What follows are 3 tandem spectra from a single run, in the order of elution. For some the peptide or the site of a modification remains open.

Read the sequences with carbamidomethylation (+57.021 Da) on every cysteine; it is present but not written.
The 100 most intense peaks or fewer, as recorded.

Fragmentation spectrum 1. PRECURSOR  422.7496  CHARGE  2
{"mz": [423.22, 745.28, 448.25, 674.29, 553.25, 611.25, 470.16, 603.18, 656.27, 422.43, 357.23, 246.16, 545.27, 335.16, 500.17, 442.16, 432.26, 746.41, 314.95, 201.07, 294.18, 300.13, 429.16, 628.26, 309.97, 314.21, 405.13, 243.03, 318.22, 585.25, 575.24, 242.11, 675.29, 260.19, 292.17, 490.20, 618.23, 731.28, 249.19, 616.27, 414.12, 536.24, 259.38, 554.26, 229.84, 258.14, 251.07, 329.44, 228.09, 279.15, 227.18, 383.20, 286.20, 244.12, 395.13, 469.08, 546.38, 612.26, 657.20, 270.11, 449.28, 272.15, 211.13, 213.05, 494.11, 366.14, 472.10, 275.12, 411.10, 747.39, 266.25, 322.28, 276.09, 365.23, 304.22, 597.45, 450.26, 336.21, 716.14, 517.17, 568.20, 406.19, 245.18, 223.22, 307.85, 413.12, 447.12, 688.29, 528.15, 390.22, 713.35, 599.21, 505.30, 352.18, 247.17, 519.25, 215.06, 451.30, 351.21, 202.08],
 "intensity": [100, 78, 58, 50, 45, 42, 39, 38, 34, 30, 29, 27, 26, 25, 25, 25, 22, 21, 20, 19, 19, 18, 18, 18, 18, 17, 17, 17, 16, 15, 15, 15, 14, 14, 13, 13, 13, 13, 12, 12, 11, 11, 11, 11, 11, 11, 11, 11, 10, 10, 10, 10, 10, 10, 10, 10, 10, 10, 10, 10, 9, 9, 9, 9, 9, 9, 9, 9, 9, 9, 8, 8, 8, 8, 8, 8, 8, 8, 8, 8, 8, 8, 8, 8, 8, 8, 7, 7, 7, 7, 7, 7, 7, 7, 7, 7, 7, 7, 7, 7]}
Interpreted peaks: no ion series assigned
Possible identities: no reliable match

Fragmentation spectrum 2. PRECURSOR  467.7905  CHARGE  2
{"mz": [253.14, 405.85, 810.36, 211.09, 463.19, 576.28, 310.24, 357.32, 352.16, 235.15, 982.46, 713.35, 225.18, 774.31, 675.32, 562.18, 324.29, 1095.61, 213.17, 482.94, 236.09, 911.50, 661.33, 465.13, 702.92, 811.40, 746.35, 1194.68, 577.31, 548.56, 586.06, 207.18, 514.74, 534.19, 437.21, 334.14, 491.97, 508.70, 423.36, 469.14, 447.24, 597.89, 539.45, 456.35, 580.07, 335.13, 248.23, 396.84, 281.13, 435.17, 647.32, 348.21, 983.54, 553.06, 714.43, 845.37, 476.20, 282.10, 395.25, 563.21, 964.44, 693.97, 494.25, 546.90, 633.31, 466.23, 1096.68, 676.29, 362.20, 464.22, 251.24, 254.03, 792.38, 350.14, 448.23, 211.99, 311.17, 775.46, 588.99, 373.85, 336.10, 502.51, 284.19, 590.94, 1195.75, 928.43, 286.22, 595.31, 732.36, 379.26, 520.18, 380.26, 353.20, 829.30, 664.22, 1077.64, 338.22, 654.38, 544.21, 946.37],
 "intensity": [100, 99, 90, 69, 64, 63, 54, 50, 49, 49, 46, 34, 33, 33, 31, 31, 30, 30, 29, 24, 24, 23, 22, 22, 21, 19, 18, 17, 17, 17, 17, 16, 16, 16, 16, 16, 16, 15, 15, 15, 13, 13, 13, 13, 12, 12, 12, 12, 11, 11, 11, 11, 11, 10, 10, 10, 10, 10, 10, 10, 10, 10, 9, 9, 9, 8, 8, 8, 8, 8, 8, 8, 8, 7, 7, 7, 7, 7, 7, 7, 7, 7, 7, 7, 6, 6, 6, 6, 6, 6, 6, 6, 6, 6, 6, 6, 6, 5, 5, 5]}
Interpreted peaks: no ion series assigned
Possible identities: no peptide assigned

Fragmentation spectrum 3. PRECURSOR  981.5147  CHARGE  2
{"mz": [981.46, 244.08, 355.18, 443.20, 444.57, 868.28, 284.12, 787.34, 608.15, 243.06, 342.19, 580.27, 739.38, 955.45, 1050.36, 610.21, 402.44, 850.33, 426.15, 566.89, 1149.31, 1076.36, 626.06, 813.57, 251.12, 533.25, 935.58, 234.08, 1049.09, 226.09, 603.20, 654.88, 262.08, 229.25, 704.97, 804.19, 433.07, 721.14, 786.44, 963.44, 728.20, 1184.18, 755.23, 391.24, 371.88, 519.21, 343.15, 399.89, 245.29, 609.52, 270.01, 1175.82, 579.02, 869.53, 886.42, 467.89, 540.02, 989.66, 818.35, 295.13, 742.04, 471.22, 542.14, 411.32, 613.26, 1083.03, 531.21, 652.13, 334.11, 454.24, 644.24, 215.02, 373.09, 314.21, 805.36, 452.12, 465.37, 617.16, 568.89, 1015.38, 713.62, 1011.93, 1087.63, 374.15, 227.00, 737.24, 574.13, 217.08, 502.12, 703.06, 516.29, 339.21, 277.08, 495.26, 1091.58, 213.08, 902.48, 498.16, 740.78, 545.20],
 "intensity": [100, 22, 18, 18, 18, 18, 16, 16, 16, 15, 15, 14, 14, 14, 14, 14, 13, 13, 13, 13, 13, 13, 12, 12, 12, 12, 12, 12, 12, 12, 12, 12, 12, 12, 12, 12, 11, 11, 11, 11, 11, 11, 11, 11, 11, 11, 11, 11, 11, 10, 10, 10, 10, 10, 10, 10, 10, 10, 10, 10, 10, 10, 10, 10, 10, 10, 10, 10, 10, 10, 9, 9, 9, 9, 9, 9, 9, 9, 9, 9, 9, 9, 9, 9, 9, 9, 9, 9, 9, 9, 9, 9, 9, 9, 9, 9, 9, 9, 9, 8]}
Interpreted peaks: no ion series assigned
Possible identities: unknown

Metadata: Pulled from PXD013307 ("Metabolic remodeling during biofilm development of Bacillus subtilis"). Sample origin: Bacillus subtilis subsp. subtilis NCIB 3610 = ATCC 6051 = DSM 10. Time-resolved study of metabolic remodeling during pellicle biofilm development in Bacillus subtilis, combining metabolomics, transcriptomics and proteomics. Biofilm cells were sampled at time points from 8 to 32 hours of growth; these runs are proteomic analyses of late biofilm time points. Sample conditions: strain: NCIB 3610; material: pellicle biofilm cells; time: 32 h. Peptides were produced with trypsin as the protease. Fragmentation was done with HCD. Fragment m/z values are accurate only to about 0.5.